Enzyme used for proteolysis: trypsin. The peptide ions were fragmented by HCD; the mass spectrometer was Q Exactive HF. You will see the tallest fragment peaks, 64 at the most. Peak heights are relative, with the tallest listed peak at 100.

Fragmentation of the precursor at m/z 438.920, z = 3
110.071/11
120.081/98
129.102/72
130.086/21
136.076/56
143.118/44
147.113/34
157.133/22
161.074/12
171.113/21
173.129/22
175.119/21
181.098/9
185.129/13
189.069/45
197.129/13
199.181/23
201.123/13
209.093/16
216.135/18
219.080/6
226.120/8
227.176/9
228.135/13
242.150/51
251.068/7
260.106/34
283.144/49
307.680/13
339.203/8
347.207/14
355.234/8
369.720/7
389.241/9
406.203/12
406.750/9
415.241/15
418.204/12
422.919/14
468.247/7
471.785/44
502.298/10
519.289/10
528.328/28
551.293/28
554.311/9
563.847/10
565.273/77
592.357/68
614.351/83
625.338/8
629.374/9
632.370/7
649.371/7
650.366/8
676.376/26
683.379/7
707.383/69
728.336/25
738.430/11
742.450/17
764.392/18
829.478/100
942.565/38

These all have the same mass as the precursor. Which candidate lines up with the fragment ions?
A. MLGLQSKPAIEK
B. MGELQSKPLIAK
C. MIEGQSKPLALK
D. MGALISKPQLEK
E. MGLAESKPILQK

Choose D, MGALISKPQLEK. Matches (b and y ions) = 4 for A, 4 for B, 2 for C, 14 for D and 6 for E.

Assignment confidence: 0.99
Peaks accounted for:
147.11 → y1
389.24 → y3
614.35 → y5
307.68 → y5++
742.45 → y6
829.48 → y7
415.24 → y7++
942.57 → y8
471.79 → y8++
528.33 → y9++
563.85 → y10++
592.36 → y11++
189.07 → b2
260.11 → b3
129.10 → y1-H2O
130.09 → y1-NH3
161.07 → a2
242.15 → GAL internal
339.20 → PQL internal
355.23 → GALI internal
468.25 → PQLE internal